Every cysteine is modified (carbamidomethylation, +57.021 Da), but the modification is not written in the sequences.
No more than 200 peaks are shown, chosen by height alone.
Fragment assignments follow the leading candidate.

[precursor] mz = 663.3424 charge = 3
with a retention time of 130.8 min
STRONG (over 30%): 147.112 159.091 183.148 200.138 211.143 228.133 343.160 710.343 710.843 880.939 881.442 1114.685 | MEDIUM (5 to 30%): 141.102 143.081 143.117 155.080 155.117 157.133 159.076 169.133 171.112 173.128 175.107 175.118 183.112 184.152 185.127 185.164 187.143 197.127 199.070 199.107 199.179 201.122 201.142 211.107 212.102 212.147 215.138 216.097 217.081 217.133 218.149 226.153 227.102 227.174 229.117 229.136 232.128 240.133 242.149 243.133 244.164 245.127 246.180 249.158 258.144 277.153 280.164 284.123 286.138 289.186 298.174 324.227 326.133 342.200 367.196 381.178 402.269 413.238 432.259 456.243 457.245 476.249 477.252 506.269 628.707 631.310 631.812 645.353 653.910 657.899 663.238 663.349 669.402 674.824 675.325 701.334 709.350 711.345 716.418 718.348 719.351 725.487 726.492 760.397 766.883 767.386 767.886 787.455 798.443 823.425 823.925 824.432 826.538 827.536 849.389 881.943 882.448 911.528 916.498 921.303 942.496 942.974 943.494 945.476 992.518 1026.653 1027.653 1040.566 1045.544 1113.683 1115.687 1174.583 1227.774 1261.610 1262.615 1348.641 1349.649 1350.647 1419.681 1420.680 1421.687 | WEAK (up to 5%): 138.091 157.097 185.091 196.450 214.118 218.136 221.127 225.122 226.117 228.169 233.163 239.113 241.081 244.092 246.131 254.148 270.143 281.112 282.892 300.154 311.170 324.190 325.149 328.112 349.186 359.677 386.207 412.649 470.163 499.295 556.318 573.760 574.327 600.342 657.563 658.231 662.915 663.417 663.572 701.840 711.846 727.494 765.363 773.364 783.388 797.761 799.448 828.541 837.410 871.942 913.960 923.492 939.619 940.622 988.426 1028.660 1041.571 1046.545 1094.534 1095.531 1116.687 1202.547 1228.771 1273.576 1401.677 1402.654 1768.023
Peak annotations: 147.112 -> y1, 246.180 -> y2, 432.259 -> y3, 716.418 -> y5, 787.455 -> y6, 916.498 -> y7, 1045.544 -> y8, 1174.583 -> y9, 1261.610 -> y10, 631.310 -> y10++, 1348.641 -> y11, 674.824 -> y11++, 1419.681 -> y12, 710.343 -> y12++, 766.883 -> y13++, 823.425 -> y14++, 880.939 -> y15++, 228.133 -> b2, 343.160 -> b3, 456.243 -> b4, 228.169 -> y2-H2O, 1401.677 -> y12-H2O, 1402.654 -> y12-NH3, 701.334 -> y12-H2O++, 871.942 -> y15-H2O++, 211.107 -> b2-NH3, 325.149 -> b3-H2O, 326.133 -> b3-NH3, 200.138 -> a2, 342.200 -> internal LDL, 413.238 -> internal DLIA, 159.091 -> Imm-W, 201.142 -> a2 isotope, 229.136 -> b2 isotope, 457.245 -> b4 isotope, 631.812 -> y10++ isotope, 675.325 -> y11++ isotope, 701.840 -> y12-H2O++ isotope, 710.843 -> y12++ isotope, 711.345 -> y12++ 2nd isotope, 711.846 -> y12++ 3rd isotope, 767.386 -> y13++ isotope, 767.886 -> y13++ 2nd isotope, 823.925 -> y14++ isotope, 824.432 -> y14++ 2nd isotope, 881.442 -> y15++ isotope, 881.943 -> y15++ 2nd isotope, 882.448 -> y15++ 3rd isotope, 1046.545 -> y8 isotope, 1262.615 -> y10 isotope, 1349.649 -> y11 isotope, 1350.647 -> y11 2nd isotope, 1420.680 -> y12 isotope, 1421.687 -> y12 2nd isotope
Ranking:
1) NLDLIASSEEEARQWVK (prob. 99%)
Mods: none
Elemental formula: C86H138N24O30
Calculated mass: 1987.0011 Da
Precursor mass error: +2.2 ppm
Explained intensity: 41%
Bonds covered: 14 of 16
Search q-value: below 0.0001
Protein match: Phosphoinositide phospholipase C (PLCD1, A0A671YCM3)
Position in protein: 128-144
Taxon: Sparus aurata
Measured neutral mass: 1987.005 Da
Order taken from the database: N1-L2, R13-Q14

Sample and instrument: Derived from Sparus aurata. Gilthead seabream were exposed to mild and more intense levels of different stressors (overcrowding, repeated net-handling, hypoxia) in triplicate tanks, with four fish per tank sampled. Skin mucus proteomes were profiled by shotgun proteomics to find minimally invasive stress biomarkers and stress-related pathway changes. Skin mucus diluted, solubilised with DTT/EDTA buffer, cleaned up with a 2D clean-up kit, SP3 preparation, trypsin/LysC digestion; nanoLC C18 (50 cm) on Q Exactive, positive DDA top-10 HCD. Recorded for this sample: material: skin mucus; treatment: hypoxia. The digesting enzyme was trypsin. Spectrometer: Q Exactive.